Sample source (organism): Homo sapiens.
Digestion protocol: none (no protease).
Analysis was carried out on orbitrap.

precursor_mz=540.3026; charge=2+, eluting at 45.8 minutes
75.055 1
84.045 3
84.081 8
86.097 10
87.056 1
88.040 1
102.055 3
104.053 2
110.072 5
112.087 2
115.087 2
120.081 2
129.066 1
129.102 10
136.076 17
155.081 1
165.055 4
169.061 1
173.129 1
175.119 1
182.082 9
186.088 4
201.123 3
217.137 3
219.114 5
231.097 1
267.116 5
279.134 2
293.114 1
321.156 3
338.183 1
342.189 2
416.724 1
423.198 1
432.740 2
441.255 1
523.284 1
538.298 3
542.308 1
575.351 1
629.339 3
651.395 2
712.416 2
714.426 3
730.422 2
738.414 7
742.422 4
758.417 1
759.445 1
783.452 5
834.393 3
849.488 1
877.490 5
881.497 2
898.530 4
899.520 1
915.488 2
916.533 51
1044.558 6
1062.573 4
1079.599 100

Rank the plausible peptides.
#1 GQRSISLRY | 0.99

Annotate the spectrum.
y1 +Y 182.08
y2 +R 338.18
y4 +SL 538.30
y6 +SI 738.41
b2 +GQ 186.09
b3 +R 342.19
b5 +SI 542.31
b6 +S 629.34
b7 +L 742.42
b8 +R 898.53
y2-NH3 321.16
y7-NH3 877.49
b2-NH3 169.06
b8-NH3 881.50
b8-NH3²⁺ 441.26
a7 714.43
parent 1079.60
imm. Q-NH3 84.05
imm. L/I 86.10
imm. R-NH3 112.09
imm. Y 136.08